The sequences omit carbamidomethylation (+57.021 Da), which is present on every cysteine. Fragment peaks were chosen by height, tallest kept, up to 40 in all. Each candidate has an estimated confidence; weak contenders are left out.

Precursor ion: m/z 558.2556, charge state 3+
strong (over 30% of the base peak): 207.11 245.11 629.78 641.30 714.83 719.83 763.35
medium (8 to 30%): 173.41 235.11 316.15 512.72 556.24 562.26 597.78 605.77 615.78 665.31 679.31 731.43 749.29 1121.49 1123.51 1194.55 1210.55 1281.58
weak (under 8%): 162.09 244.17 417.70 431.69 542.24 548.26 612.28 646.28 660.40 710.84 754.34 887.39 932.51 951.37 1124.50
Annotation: a2 = 207.11; b2 = 235.11; y2 = 245.11; y3 = 316.15; y11 2+ = 612.28; b12 2+ = 629.78; b13 2+ = 679.31; y14-H2O 2+ = 710.84; b14 2+ = 714.83; y14 2+ = 719.83; b15-H2O 2+ = 754.34; b15 2+ = 763.35; b9 = 951.37; b11 = 1121.49
Candidate sequences:
1) FSGGTHGFCIGHVAPE [0.99]
Modifications: only the fixed ones
Molecular formula: C74H105N21O22S
Precursor error: -0.8 ppm
Explained intensity: 53%
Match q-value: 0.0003
Source protein: Dihydroxy-acid dehydratase (ilvD, A0A0D8FWM1)
Protein's organism: Ferrimicrobium acidiphilum
Residues whose order the peaks leave open: F1-S2, G3-T5, H6-C9, I10-G11

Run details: organism=Ferrimicrobium acidiphilum DSM 19497. Sample conditions: strain: DSM 19497; material: cells. Proteolytic enzyme: trypsin. Setup: Orbitrap Fusion, HCD.